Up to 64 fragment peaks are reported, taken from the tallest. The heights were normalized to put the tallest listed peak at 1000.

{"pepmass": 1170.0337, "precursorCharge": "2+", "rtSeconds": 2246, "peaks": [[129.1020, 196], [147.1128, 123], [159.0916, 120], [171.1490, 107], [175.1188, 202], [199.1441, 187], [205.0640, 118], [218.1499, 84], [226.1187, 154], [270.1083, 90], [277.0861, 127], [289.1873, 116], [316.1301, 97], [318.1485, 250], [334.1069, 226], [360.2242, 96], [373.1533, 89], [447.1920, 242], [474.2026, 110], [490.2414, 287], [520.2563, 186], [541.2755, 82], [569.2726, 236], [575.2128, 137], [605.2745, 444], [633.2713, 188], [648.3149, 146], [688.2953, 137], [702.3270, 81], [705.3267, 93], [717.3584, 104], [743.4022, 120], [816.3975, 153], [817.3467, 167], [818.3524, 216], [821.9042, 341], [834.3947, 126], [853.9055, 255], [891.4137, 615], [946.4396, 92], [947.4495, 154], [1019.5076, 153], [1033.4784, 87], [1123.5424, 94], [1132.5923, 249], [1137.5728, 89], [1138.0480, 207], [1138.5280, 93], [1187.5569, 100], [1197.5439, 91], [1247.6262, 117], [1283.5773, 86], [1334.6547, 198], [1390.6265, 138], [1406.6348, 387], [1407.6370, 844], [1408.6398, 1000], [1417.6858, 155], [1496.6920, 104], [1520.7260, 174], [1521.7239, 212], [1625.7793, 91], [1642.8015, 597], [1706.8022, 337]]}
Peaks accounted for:
  147.11 y1
  218.15 y2
  289.19 y3
  360.22 y4
  520.26 y5
  648.31 y6
  834.39 y7
  891.41 y8
  1019.51 y9
  1132.59 y10
  1247.63 y11
  1334.65 y12
  1706.80 y15
  853.91 y15++
  318.15 b3
  447.19 b4
  633.27 b5
  129.10 y1-H2O
  1417.69 y13-CH4SO
  1642.80 y15-CH4SO
  821.90 y15-CH4SO++
  569.27 b5-CH4SO
  605.27 a5
  334.11 int(GM[+15.9949]E)
  373.15 int(PQM[+15.9949])
  575.21 int(PQM[+15.9949]SD)
  688.30 int(PQM[+15.9949]SDL)
  159.09 imm. W
Proposed sequence: LGM[+15.9949]EWPQM[+15.9949]SDLKGWQC[+57.0215]AAAK, secure
Calculated mass: 2338.0544 Da | Precursor error: -0.7 ppm | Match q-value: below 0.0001 | Observed mass: 2338.053 Da | Order not fixed by the main ion series: L1-M3, P6-M8

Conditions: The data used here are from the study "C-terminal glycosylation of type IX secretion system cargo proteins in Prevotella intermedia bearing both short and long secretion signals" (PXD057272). The sample derives from Prevotella intermedia ATCC 25611 = DSM 20706. Recorded for this sample: strain: ATCC 25611; medium: brain-heart infusion and tryptic soy broth with hemin, vitamin K and cysteine; time: 24 h growth. Proteolysis: trypsin. Acquisition instrument: Orbitrap Fusion Lumos.